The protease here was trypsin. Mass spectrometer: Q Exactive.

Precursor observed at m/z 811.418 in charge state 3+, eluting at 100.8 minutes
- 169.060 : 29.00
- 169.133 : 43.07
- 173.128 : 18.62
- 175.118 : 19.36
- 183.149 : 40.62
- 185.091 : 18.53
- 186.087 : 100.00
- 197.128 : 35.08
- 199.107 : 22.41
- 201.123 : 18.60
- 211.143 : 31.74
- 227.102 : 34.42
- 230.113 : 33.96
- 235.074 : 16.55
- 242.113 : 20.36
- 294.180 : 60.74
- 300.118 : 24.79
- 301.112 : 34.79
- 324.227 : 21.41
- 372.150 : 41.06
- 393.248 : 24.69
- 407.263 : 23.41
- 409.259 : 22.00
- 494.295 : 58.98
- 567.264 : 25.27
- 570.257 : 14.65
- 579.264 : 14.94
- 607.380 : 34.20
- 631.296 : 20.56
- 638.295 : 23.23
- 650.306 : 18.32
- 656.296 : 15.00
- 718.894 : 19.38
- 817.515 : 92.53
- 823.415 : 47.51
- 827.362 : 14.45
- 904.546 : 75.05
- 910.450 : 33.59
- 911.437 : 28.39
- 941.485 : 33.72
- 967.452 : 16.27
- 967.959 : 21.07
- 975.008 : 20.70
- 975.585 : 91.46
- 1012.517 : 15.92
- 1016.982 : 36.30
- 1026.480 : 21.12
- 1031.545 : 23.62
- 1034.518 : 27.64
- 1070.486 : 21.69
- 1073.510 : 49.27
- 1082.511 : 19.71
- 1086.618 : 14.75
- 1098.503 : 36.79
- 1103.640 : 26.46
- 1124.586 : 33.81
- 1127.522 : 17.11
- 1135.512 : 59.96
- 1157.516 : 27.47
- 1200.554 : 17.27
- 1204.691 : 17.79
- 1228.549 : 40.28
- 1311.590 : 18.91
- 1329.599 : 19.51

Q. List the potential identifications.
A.
- NADALQDRDASATQASPIITVFK | 99%

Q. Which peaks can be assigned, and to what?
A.
294.18 → y2+
393.25 → y3+
197.13 → y3++
494.30 → y4+
607.38 → y5+
817.52 → y7+
409.26 → y7++
904.55 → y8+
975.59 → y9+
1103.64 → y10+
1204.69 → y11+
186.09 → b2+
301.11 → b3+
372.15 → b4+
1070.49 → b10+
1157.52 → b11+
579.26 → b11++
1228.55 → b12+
1329.60 → b13+
1086.62 → y10-NH3+
169.06 → b2-NH3+
570.26 → b11-H2O++
1311.59 → b13-H2O+
656.30 → b13-H2O++
1200.55 → a12+
173.13 → internal TV-CO
183.15 → internal PI-CO
185.09 → internal SP
201.12 → internal TV
211.14 → internal PI
230.11 → internal TQ
324.23 → internal PII

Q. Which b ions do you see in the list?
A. b2, b3, b4, b10, b11, b12 and b13.

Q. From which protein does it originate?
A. Translin-associated protein X (TSNAX, A0A671VLK0), residues 13 to 35.